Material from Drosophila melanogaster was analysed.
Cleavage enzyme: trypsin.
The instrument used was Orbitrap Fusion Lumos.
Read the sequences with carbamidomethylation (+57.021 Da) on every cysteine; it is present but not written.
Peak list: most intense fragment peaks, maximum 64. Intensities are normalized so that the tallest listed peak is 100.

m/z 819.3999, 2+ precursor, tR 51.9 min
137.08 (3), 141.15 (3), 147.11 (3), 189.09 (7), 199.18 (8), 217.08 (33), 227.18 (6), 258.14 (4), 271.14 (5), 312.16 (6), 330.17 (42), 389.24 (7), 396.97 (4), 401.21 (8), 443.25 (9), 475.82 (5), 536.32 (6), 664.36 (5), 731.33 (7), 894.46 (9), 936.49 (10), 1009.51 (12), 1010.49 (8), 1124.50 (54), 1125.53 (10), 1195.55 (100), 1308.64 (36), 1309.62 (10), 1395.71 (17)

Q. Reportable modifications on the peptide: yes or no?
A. No.

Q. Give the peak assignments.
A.
- y_1, 147.11
- a_2, 189.09
- internal LL-CO, 199.18
- b_2, 217.08
- internal LL, 227.18
- y_2-H2O, 258.14
- b_3-H2O, 312.16
- b_3, 330.17
- y_3, 389.24
- b_4, 443.25
- y_4, 536.32
- y_5, 664.36
- y_7, 894.46
- y_9, 1124.50
- y_10, 1195.55
- y_11, 1308.64

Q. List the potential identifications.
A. SELLADDTEQFIEK
Assignment confidence: 0.99

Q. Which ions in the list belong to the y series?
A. y1, y3, y4, y5, y7, y9, y10 and y11.

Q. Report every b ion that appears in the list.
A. b2, b3 and b4.

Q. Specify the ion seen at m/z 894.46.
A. The annotation at m/z 894.46 is y_7, which stands for the last 7 residues (TEQFIEK), charge 1+.

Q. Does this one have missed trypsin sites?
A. None were missed.